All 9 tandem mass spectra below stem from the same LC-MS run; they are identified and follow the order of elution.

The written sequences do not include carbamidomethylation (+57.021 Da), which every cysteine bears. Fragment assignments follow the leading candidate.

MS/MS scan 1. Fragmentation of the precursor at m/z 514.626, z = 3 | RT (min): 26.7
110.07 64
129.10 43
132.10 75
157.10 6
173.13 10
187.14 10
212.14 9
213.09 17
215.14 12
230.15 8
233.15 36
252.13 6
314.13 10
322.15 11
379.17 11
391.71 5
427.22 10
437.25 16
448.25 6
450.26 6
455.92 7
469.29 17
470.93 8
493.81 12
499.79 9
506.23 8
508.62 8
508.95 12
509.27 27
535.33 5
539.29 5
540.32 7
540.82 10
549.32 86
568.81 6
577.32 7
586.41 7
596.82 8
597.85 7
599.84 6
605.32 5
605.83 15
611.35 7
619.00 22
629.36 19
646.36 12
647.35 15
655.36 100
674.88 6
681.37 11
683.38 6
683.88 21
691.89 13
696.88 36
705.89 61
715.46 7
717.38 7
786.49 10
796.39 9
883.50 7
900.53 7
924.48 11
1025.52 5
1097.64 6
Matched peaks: 132.10: y1 +L; 233.15: y2 +T; 157.10: b2 +VG; 629.36: b6; 1097.64: b10; 549.32: b10^2+; 597.85: b11^2+ +P; 655.36: b12^2+ +D; 705.89: b13^2+ +T; 215.14: y2-H2O; 427.22: y4-H2O; 391.71: y7-H2O^2+; 448.25: y8-H2O^2+; 611.35: b6-H2O; 540.32: b10-H2O^2+; 540.82: b10-NH3^2+; 646.36: b12-H2O^2+; 696.88: b13-H2O^2+; 129.10: a2; 230.15: a3; 508.62: prec-H2O^3+; 508.95: prec-NH3^3+; 213.09: PD internal; 314.13: PDT internal; 469.29: LRAQ internal
Best match: VGTKKDLRAQPDTL, 0.90
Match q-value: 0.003 | Organism: Homo sapiens | Order not fixed by the main ion series: V1-G2, T3-D6, L7-Q10

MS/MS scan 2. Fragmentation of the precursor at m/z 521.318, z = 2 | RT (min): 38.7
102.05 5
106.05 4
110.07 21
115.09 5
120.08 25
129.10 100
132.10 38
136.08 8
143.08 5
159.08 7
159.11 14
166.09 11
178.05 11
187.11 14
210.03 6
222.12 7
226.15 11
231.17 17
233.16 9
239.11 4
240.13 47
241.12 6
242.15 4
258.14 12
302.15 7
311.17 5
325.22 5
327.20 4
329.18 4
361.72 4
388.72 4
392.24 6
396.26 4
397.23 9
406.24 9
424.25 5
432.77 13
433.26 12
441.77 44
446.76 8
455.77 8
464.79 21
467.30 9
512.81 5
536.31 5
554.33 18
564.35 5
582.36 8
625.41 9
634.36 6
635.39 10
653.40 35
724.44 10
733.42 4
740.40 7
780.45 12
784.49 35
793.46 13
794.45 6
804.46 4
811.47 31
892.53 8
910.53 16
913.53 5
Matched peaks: 132.10: y1 +L; 231.17: y2 +V; 784.49: y8; 913.53: y9 +E; 258.14: b2 +KE; 582.36: b5 +PKV; 653.40: b6 +A; 327.20: b6^2+; 724.44: b7 +A; 811.47: b8 +S; 406.24: b8^2+; 910.53: b9 +V; 455.77: b9^2+; 240.13: b2-H2O; 241.12: b2-NH3; 564.35: b5-H2O; 635.39: b6-H2O; 793.46: b8-H2O; 397.23: b8-H2O^2+; 892.53: b9-H2O; 446.76: b9-H2O^2+; 625.41: a6; 512.81: prec-NH3^2+; 115.09: AA-CO internal; 143.08: AA internal; 159.08: AS internal; 159.11: SV-CO internal; 187.11: SV internal; 226.15: PK internal; 242.15: VAA internal; 325.22: PKV internal; 329.18: VAAS internal; 396.26: PKVA internal; 467.30: PKVAA internal; 554.33: PKVAAS internal; 102.05: imm. E
Best match: KEPKVAASVL, 0.99
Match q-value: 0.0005 | Organism: Homo sapiens | Order not fixed by the main ion series: P3-V5

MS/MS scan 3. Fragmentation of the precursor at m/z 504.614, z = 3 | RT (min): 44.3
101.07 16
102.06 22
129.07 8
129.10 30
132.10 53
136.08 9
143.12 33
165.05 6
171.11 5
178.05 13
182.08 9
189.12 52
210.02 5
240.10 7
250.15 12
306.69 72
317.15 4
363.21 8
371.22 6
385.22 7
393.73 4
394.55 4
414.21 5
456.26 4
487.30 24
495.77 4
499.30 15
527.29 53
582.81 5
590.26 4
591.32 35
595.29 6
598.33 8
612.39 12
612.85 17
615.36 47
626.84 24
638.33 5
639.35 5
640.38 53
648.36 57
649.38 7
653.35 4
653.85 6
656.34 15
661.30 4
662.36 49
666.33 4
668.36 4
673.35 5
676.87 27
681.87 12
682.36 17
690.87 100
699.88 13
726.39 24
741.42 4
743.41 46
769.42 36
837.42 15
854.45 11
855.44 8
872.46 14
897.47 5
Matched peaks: 132.10: y1 +L; 189.12: y2 +G; 487.30: y5 +RAA; 615.36: y6 +Q; 743.41: y7 +Q; 872.46: y8 +E; 699.88: y13^2+; 171.11: b2 +LG; 456.26: b4 +RE; 527.29: b5 +A; 640.38: b6 +L; 769.42: b7 +E; 385.22: b7^2+; 591.32: b10^2+ +QQR; 626.84: b11^2+ +A; 662.36: b12^2+ +A; 690.87: b13^2+ +G; 598.33: y6-NH3; 726.39: y7-NH3; 854.45: y8-H2O; 582.81: b10-NH3^2+; 653.35: b12-H2O^2+; 653.85: b12-NH3^2+; 681.87: b13-H2O^2+; 682.36: b13-NH3^2+; 143.12: a2; 499.30: a5; 129.07: AG internal; 414.21: GREA internal; 101.07: imm. Q; 102.06: imm. E
Best match: LGREALEQQRAAGL, 0.99
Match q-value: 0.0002 | Organism: Homo sapiens | Order not fixed by the main ion series: R3-E4

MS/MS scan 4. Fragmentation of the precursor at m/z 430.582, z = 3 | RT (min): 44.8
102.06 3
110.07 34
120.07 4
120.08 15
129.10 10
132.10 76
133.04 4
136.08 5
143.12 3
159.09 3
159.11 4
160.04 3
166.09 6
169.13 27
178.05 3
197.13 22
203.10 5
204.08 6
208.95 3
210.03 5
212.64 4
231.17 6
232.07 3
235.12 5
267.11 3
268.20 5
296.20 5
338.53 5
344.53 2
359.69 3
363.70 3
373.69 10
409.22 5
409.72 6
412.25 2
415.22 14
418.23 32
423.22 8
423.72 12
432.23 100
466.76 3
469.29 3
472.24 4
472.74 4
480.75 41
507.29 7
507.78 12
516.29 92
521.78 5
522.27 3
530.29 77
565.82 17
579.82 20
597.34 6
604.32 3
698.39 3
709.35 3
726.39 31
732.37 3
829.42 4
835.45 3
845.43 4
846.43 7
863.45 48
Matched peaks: 132.10: y1 +L; 231.17: y2 +V; 469.29: b4; 597.34: b5 +Q; 726.39: b6 +E; 363.70: b6^2+; 863.45: b7 +H; 432.23: b7^2+; 480.75: b8^2+ +P; 530.29: b9^2+ +V; 579.82: b10^2+ +V; 845.43: b7-H2O; 846.43: b7-NH3; 423.22: b7-H2O^2+; 423.72: b7-NH3^2+; 472.24: b8-NH3^2+; 521.78: b9-NH3^2+; 698.39: a6; 169.13: PV-CO internal; 197.13: PV internal; 235.12: HP internal; 267.11: EH internal; 296.20: PVV internal; 102.06: imm. E; 110.07: imm. H
Best match: QRAIQEHPVVL, 0.99
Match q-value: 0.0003 | Organism: Homo sapiens | Order not fixed by the main ion series: Q1-I4

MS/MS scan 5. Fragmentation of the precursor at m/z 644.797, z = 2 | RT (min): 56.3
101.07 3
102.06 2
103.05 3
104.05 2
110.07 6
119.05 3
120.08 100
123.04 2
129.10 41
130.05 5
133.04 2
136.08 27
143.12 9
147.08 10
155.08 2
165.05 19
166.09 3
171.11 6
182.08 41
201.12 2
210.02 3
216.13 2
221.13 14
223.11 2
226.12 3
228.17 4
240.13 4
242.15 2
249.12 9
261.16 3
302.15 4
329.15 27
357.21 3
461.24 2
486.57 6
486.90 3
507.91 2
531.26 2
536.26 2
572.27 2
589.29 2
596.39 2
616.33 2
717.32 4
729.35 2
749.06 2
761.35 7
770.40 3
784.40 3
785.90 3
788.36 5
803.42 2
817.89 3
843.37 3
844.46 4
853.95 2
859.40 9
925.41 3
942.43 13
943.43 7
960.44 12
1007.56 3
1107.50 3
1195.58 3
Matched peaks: 182.08: y1 +Y; 329.15: y2 +F; 572.27: y5 +AAT; 228.17: b2 +VK; 357.21: b3 +E; 717.32: b6 +MND; 788.36: b7 +A; 859.40: b8 +A; 960.44: b9 +T; 1107.50: b10 +F; 942.43: b9-H2O; 943.43: b9-NH3; 221.13: TF-CO internal; 249.12: TF internal; 102.06: imm. E; 104.05: imm. M; 120.08: imm. F; 136.08: imm. Y
Best match: VKEMNDAATFY, 0.99
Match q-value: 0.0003 | Organism: Homo sapiens | Order not fixed by the main ion series: V1-K2, M4-D6

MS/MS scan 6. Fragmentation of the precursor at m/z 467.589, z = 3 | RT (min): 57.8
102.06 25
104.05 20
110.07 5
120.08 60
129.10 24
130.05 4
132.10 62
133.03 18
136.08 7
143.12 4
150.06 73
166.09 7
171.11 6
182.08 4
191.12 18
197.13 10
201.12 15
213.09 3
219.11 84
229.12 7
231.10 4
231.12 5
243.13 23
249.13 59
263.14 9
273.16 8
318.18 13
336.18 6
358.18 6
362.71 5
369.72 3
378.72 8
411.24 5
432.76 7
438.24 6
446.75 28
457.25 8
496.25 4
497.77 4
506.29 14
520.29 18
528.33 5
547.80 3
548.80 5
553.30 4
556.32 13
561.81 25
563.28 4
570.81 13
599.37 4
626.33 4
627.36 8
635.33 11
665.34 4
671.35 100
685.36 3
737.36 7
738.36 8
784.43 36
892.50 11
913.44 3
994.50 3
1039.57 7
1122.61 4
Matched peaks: 132.10: y1 +L; 627.36: b5; 362.71: b6^2+ +P; 411.24: b7^2+ +P; 892.50: b8 +A; 446.75: b8^2+; 1039.57: b9 +F; 520.29: b9^2+; 570.81: b10^2+ +T; 635.33: b11^2+ +E; 243.13: y2-H2O; 438.24: b8-NH3^2+; 1122.61: b10-H2O; 561.81: b10-H2O^2+; 626.33: b11-H2O^2+; 102.06: imm. E; 120.08: imm. F
Best match: KVERNPPAFTEL, 0.99
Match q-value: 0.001 | Organism: Homo sapiens | Order not fixed by the main ion series: K1-N5

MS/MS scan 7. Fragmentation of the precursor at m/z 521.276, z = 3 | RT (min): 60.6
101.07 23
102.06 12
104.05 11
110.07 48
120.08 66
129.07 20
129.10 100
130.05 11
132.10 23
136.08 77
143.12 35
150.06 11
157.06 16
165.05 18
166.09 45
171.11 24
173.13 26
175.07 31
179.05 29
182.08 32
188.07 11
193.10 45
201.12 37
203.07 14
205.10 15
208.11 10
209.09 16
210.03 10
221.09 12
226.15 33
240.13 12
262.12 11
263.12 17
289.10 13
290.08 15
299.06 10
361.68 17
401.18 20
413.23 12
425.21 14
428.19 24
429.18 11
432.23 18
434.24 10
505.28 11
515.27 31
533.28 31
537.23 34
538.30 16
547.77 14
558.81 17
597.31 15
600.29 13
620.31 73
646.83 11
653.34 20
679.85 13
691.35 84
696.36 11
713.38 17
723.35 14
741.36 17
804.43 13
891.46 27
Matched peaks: 205.10: y1 +W; 432.23: y3 +AR; 533.28: y4 +T; 620.31: y5 +S; 691.35: y6 +A; 804.43: y7 +I; 891.46: y8 +S; 558.81: y10^2+ +PK; 515.27: b10^2+; 208.11: b2-H2O; 209.09: b2-NH3; 428.19: b4-H2O; 429.18: b4-NH3; 653.34: b6-H2O; 741.36: b7-NH3; 101.07: a1; 136.08: imm. Y
Best match: QPGYPKSIASTARW, 0.99
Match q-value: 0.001 | Organism: Homo sapiens | Order not fixed by the main ion series: Q1-Y4, P5-K6, A12-R13

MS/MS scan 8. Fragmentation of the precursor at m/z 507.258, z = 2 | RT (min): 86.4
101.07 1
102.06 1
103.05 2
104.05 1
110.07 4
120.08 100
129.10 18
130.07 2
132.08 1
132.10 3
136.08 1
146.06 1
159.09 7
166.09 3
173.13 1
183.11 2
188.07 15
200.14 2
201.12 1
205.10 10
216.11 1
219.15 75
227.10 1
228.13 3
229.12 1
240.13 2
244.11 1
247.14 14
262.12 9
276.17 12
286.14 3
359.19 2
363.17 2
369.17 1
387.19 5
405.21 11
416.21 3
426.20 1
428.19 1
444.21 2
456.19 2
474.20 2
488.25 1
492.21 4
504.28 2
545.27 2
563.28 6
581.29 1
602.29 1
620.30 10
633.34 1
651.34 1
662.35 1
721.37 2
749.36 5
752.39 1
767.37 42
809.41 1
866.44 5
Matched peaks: 205.10: y1 +W; 262.12: y2 +G; 363.17: y3 +T; 492.21: y4 +E; 620.30: y5 +K; 767.37: y6 +F; 866.44: y7 +V; 247.14: b2 +FV; 651.34: b5 +FKE; 809.41: b7 +TG; 405.21: b7^2+; 244.11: y2-H2O; 474.20: y4-H2O; 602.29: y5-H2O; 749.36: y6-H2O; 633.34: b5-H2O; 219.15: a2; 276.17: FK internal; 359.19: KET internal; 416.21: KETG internal; 504.28: VFKE internal; 102.06: imm. E; 120.08: imm. F; 159.09: imm. W
Best match: FVFKETGW, 0.99
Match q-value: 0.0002 | Order not fixed by the main ion series: none

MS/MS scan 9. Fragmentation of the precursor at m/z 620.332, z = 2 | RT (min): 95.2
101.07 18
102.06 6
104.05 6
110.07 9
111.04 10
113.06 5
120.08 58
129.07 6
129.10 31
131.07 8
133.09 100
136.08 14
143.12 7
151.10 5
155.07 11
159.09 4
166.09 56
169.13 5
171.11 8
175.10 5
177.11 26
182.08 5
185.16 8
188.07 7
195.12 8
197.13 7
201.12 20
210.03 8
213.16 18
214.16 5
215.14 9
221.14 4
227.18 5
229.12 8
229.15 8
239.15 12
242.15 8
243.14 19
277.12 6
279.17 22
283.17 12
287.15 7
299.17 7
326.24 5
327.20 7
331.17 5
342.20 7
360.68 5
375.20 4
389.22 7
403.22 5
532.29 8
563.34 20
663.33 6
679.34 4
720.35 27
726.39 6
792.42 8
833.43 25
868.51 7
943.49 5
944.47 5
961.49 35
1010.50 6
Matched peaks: 166.09: y1 +F; 279.17: y2 +L; 532.29: b5; 663.33: b6 +M; 720.35: b7 +G; 360.68: b7^2+; 833.43: b8 +I; 961.49: b9 +Q; 389.22: y3-H2O; 943.49: b9-H2O; 944.47: b9-NH3; 299.17: GIQ internal; 101.07: imm. Q; 104.05: imm. M; 120.08: imm. F
Best match: KFAGQMGIQLF, 0.99
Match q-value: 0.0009 | Organism: Homo sapiens | Order not fixed by the main ion series: K1-Q5

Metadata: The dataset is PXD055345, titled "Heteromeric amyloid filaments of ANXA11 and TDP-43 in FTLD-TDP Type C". Taxon: Homo sapiens. Sample conditions: material: prefrontal cortex, sarkosyl-insoluble filament extract; clinical group: FTLD-TDP type C; extract: sarkosyl-insoluble, chymotrypsin digest; fraction: 2. Proteolytic enzyme: chymotrypsin. Which instrument and fragmentation? Q Exactive Plus and HCD.